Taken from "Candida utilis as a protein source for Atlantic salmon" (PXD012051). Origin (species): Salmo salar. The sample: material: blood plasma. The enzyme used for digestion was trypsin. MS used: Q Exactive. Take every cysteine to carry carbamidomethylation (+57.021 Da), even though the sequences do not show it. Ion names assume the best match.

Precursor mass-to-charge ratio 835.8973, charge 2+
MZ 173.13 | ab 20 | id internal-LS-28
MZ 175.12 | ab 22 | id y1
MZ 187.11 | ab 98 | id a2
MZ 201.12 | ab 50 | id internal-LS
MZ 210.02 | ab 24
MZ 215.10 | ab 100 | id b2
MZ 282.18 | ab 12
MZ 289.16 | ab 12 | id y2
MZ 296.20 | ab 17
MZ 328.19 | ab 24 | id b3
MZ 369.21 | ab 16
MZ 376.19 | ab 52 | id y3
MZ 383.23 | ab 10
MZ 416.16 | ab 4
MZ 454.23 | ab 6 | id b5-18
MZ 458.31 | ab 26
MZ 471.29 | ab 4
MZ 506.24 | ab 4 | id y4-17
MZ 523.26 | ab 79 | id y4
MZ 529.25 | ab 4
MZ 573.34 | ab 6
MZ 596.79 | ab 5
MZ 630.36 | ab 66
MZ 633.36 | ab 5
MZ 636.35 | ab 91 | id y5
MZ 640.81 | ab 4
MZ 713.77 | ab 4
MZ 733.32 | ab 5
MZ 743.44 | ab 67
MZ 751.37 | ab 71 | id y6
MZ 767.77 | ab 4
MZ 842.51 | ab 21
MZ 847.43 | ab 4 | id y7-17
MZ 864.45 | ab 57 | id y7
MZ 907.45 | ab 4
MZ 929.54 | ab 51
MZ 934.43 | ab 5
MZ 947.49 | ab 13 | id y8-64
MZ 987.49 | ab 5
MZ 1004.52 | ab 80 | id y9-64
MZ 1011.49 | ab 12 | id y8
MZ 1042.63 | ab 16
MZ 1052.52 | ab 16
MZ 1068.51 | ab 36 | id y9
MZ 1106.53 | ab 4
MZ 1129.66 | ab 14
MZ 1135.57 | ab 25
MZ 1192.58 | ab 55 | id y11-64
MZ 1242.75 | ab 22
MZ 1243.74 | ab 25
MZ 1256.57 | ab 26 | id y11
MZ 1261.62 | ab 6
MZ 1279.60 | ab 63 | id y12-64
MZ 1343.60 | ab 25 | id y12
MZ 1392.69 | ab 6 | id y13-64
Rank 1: DVLSGMGM(ox)LDIFSNR, probability 0.85 or DVLSGM(ox)GMLDIFSNR, probability 0.10
Modifications: oxidation on M8
Chemical formula: C70H115N19O24S2
Theoretical neutral mass: 1669.7804 Da
Precursor mass error: -0.2 ppm
Matched intensity: 67%
Backbone bonds with an ion: 12 of 14
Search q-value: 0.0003
Source protein: Thyroxine-binding globulin (LOC106580072, A0A1S3NL72)
Residues: 343-357
Order not fixed by the main ion series: D1-V2, G5-M6